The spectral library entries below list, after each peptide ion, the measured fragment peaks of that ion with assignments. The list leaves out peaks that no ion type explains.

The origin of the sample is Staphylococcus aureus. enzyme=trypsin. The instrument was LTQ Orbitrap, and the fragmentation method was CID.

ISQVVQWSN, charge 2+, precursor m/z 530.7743
• 655.378 = 100 = b6
• 406.173 = 85 = y3
• 516.221 = 48 = y4-H2O
• 509.309 = 37 = b5-H2O
• 633.299 = 28 = y5
• 510.293 = 25 = b5-NH3
• 428.251 = 25 = b4
• 841.456 = 20 = b7
• 522.267 = 18 = prec-NH3 2+
• 220.093 = 14 = y2
• 329.182 = 11 = b3
• 414.234 = 11 = int SQVV
• 521.775 = 11 = prec-H2O 2+
• 928.484 = 8 = b8
• 315.146 = 8 = int QW
• 517.203 = 7 = y4-NH3
Posterior probability: 98%

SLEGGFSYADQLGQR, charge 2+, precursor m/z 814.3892
• 1037.502 = 100 = y9
• 787.406 = 74 = y7
• 950.469 = 59 = y8
• 716.369 = 49 = y6
• 805.383 = 46 = prec-H2O 2+
• 714.331 = 45 = y13 2+
• 1298.613 = 35 = y12
• 1268.581 = 29 = b12
• 360.199 = 28 = y3
• 473.283 = 26 = y4
• 601.342 = 25 = y5
• 1184.570 = 23 = y10
• 1027.436 = 18 = b10
• 1241.594 = 17 = y11
• 1250.569 = 17 = b12-H2O
• 573.266 = 15 = b6-H2O
• 1155.497 = 14 = b11
• 894.400 = 14 = b9-H2O
• 649.809 = 13 = y12 2+
• 1453.661 = 13 = b14
• 660.300 = 11 = b7-H2O
• 591.276 = 10 = b6
• 678.309 = 10 = b7
• 1137.487 = 10 = b11-H2O
• 823.361 = 10 = b8-H2O
• 912.408 = 10 = b9
• 426.199 = 9 = b5-H2O
• 841.371 = 9 = b8
• 1019.487 = 7 = y9-H2O
• 1427.656 = 6 = y13
• 1325.603 = 4 = b13
• 705.327 = 4 = y13-H2O 2+
• 1435.658 = 4 = b14-H2O
• 584.313 = 4 = y5-NH3
• 303.177 = 3 = y2
• 1307.593 = 3 = b13-H2O
• 563.283 = 3 = a6
Posterior probability: 99%

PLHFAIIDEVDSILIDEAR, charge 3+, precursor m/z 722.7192
• 716.394 = 100 = y6
• 603.311 = 89 = y5
• 782.425 = 63 = b14 2+
• 490.227 = 62 = y4
• 838.968 = 45 = b15 2+
• 625.826 = 28 = b11 2+
• 660.334 = 26 = b12-H2O 2+
• 896.485 = 21 = b16 2+
• 1031.536 = 19 = y9
• 773.420 = 17 = b14-H2O 2+
• 669.844 = 15 = b12 2+ isotope
• 669.341 = 13 = b12 2+
• 1036.547 = 12 = b9
• 996.528 = 11 = b18 2+
• 907.501 = 10 = b8
• 459.173 = 10 = int DEVD
Posterior probability: 99%